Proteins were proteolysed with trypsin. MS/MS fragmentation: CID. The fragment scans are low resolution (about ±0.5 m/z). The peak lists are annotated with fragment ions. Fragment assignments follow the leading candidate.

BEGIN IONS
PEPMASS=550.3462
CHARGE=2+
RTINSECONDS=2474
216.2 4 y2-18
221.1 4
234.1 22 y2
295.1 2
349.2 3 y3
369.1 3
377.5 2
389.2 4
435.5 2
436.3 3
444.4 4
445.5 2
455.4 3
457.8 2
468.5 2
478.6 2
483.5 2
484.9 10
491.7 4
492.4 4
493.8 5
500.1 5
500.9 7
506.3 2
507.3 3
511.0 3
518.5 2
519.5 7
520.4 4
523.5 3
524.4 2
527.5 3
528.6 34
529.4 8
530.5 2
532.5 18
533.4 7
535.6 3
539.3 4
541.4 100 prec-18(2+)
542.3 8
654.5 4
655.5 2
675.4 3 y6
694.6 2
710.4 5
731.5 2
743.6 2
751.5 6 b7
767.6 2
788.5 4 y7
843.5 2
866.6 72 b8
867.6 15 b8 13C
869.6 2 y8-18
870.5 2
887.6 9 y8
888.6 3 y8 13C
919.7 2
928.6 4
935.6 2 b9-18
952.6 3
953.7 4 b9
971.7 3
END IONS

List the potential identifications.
{"VIVLRAVDSK": "near certain"}

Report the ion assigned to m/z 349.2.
The signal at m/z 349.2 is annotated y3: the last 3 residues (DSK), charge 1+.

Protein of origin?
Protein translocase subunit SecA (secA, P28366), residues 714 to 723.